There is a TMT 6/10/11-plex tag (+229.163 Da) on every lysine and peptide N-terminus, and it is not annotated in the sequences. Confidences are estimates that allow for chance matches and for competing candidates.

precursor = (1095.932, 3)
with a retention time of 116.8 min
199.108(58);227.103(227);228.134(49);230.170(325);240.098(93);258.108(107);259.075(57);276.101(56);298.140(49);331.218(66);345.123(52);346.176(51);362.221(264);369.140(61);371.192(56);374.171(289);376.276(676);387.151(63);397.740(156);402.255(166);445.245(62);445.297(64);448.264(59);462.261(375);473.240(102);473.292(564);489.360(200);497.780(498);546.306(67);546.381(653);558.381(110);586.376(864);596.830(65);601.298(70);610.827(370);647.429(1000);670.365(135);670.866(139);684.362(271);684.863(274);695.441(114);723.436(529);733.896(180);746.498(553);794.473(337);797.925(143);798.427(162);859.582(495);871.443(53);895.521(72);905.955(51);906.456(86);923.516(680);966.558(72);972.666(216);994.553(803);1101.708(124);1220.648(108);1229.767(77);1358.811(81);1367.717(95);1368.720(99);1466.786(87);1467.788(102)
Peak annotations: 376.276: y1, 489.360: y2, 546.381: y3, 647.429: y4, 746.498: y5, 859.582: y6, 972.666: y7, 1101.708: y8, 1229.767: y9, 1358.811: y10, 331.218: b1, 402.255: b2, 473.292: b3, 586.376: b4, 723.436: b5, 362.221: b5++, 794.473: b6, 397.740: b6++, 923.516: b7, 462.261: b7++, 994.553: b8, 497.780: b8++, 546.306: b9++, 1220.648: b10, 610.827: b10++, 1367.717: b11, 684.362: b11++, 1466.786: b12, 733.896: b12++, 797.925: b13++, 871.443: b14++, 905.955: b15-H2O++, 445.297: a3, 558.381: a4, 695.441: a5, 895.521: a7, 966.558: a8, 199.108: internal-PE-CO, 227.103: internal-PE, 228.134: internal-VQ, 240.098: internal-EQ-H2O, 258.108: internal-EQ, 276.101: internal-QM[+15.9949], 298.140: internal-EAP, 369.140: internal-EQE-H2O, 371.192: internal-QEI, 374.171: internal-PEF, 387.151: internal-EQE, 473.240: internal-PEFV, 601.298: internal-PEFVQ, 230.170: tag ion, 684.863: b11++ iso1, 798.427: b13++ iso1, 906.456: b15-H2O++ iso1, 1368.720: b11 iso1, 1467.788: b12 iso1
Likeliest peptide: TAAIHAEAPEFVQM[+15.9949]SVEQEILVTGIK
ID confidence: 0.99
Other contenders: -
PTMs: oxidation on M14
Theoretical neutral mass: 3284.7732 Da
Intensity explained: 96%
Bond coverage: 24 of 25
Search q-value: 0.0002
Protein: ATP synthase subunit beta, mitochondrial (ATPsynbeta, Q05825)
Observed mass: 3284.774 Da
Residues the ladder does not order: S15-V16

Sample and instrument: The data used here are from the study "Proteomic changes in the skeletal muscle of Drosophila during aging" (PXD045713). The sample was taken from Drosophila melanogaster. Recorded for this sample: run type: fraction series; strain: w1118; material: thorax (skeletal muscle), male; mixed conditions: age 1 week and 8 weeks; fraction: 15. For digestion, trypsin was used. Instrument: Orbitrap Fusion; fragmentation: HCD.